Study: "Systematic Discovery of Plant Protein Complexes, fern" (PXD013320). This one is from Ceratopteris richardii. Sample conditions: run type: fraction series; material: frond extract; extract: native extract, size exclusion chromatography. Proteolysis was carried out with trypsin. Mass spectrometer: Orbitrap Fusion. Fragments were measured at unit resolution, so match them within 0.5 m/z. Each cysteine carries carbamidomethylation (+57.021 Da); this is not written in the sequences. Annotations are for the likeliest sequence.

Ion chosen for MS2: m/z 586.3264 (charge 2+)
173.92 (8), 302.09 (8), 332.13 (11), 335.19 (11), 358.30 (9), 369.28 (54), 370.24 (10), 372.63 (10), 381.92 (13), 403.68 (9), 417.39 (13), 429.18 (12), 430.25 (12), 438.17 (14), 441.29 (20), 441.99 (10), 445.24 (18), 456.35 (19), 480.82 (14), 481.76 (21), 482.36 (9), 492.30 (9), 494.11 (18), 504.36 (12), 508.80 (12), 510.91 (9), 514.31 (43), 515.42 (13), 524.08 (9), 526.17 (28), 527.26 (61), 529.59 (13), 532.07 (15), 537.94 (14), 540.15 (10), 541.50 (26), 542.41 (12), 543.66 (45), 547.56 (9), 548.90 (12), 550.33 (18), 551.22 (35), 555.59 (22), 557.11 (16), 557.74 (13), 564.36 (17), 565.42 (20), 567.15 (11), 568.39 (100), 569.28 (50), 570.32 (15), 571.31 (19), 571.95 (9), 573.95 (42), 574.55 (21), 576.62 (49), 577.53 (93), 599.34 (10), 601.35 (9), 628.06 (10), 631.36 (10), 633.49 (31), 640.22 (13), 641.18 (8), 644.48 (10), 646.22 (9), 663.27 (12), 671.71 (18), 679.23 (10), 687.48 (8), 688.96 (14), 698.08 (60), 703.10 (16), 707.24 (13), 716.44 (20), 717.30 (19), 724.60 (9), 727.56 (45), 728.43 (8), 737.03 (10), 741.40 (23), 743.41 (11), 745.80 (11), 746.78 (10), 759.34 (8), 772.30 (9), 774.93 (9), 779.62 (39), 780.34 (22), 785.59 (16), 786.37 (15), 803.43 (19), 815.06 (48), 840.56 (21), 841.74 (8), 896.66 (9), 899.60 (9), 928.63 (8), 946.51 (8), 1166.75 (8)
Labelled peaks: 369.28 y3 +PPR | 456.35 y4 +S | 527.26 y5 +A | 727.56 y7 +SI | 840.56 y8 +I | 332.13 b3 +PAY | 445.24 b4 +I | 716.44 b7 +SIA | 803.43 b8 +S | 514.31 b5-18 | 577.53 p-18^2 | 370.24 y3 isotope | 515.42 b5-18 isotope | 728.43 y7 isotope | 841.74 y8 isotope
Likeliest peptide: PAYISIASPPR
ID confidence: 99%
Also possible: none found
Molecular formula: C54H86N14O15; Precursor error: -1.2 ppm; Share of listed intensity explained: 23%; Bonds covered: 5 of 10; Source protein: FAD-binding FR-type domain-containing protein (KP509_08G048700, A0A8T2UAA9); Residues: 131-141; Protein's organism: Ceratopteris richardii; Neutral mass: 1170.638 Da